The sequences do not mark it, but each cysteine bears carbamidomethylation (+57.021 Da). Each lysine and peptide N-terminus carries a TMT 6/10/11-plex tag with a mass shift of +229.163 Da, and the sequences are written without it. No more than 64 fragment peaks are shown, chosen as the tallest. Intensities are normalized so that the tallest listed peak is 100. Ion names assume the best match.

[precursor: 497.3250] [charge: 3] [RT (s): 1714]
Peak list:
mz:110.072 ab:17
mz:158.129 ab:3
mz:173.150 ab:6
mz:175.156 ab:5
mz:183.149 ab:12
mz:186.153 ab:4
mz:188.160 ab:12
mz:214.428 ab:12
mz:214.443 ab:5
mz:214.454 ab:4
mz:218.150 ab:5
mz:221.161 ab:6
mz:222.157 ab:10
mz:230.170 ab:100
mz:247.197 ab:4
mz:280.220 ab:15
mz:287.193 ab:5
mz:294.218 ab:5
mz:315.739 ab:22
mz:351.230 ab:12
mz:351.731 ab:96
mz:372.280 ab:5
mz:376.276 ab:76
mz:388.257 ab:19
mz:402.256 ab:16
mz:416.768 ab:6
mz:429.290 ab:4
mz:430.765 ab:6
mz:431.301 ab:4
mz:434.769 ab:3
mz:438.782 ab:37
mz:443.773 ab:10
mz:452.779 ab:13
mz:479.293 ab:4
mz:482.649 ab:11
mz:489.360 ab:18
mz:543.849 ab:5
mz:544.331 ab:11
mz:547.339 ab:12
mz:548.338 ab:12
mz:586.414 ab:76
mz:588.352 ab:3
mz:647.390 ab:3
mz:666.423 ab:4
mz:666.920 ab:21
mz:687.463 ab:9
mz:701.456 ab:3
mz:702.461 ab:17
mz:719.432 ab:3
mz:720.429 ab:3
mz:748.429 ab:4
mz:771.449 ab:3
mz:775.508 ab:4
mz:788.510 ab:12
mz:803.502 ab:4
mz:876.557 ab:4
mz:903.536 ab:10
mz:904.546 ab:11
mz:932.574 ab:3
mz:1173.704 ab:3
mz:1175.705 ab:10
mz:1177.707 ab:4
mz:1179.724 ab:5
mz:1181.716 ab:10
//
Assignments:
- tag ion, 230.17
- b2^2, 351.73
- y3, 586.41
- y1, 376.28
- y2, 489.36
- b2, 702.46
- b3^2, 402.26
- b4^2, 452.78
- y5, 788.51
- b4, 904.55
- b4-H2O^2, 443.77
- y6, 903.54
- y4, 687.46
- b1^2, 294.22
- a4, 876.56
- b3, 803.50
- a3, 775.51
Interpretation: KDTTPIK
Assignment confidence: 99%
Next best: n/a
Mods: only the fixed ones
Calculated monoisotopic mass: 1488.9484 Da
Share of listed intensity explained: 56%
Backbone bonds with an ion: 6 of 6
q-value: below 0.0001
Protein: Titin (Ttn, A2ASS6)

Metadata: The sample material stems from Mus musculus. Recorded for this sample: material: skeletal muscle. enzyme=trypsin. MS used: Q Exactive HF.